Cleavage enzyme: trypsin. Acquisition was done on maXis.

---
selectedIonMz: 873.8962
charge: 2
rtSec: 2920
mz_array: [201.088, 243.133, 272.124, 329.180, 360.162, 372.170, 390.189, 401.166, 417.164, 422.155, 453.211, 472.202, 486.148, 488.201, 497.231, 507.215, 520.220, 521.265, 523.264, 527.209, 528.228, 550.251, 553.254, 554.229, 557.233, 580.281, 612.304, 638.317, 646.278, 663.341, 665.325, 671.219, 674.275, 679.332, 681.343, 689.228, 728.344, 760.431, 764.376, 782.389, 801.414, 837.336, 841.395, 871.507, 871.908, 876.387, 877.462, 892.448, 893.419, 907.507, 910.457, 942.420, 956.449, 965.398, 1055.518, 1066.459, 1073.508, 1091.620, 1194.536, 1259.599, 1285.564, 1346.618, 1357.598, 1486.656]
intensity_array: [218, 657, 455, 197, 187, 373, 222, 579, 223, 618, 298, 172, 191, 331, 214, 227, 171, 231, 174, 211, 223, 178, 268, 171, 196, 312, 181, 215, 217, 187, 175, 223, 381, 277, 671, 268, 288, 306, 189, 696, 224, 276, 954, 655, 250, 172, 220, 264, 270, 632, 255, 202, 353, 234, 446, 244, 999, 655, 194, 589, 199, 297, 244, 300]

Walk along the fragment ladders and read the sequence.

Precursor (2+) at m/z 873.8962: neutral mass 1745.778 Da.

y ladder (C-terminus first), start = water + proton (19.018):
y ion 390.189: +371.171 = a stretch that the mass alone does not identify
y ion 553.254: +163.065 = Y
y ion 681.343: +128.089 = K
y ion 782.389: +101.046 = T
y ion 910.457: +128.068 = Q
y ion 1073.508: +163.051 = Y
y ion 1259.599: +186.091 = W
y ion 1346.618: +87.019 = S
From the final y ion to the whole peptide (MH+): 400.17 = a stretch that the mass alone does not identify

Beginning at a proton (1.007), read the b ions from the N-terminus:
b2 201.088: +200.081 = a gap consistent with A + E, or C + P
b3 272.124: +71.036 = A
b4 401.166: +129.042 = E
b5 488.201: +87.035 = S
b6 674.275: +186.074 = W
b7 837.336: +163.061 = Y
b8 965.398: +128.062 = Q
b9 1066.459: +101.061 = T
b10 1194.536: +128.077 = K
b11 1357.598: +163.062 = Y
b12 1486.656: +129.058 = E
Last b ion to whole peptide (MH+, less water): 242.12 = a gap consistent with E + L/I, or K + N, or N + Q

Putting the steps together: <200.081>AESWYQTKYE<242.12>. This is not a full sequence.

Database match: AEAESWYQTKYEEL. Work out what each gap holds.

The gap of 200.081 is AE, calculated 200.080.
The gap of 242.12 is EL, calculated 242.127.
The peptide's calculated mass is 1745.778 Da.

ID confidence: 99%
Marked peaks:
y8: 1073.51
y6: 782.39
y5: 681.34
y2-H2O: 243.13
internal-YEE: 422.16
y9: 1259.60
b4: 401.17
b3: 272.12
y8-H2O: 1055.52
b6: 674.28
y3-H2O: 372.17
b5: 488.20
b12: 1486.66
y10: 1346.62
b7: 837.34
y7-NH3: 893.42
y4: 553.25
y7-H2O: 892.45
y7: 910.46
b11: 1357.60
b9: 1066.46
b8: 965.40
internal-EAES: 417.16
y3: 390.19
b2: 201.09
a6: 646.28
b10: 1194.54
y6-H2O: 764.38
y5-H2O: 663.34
internal-KYEE: 550.25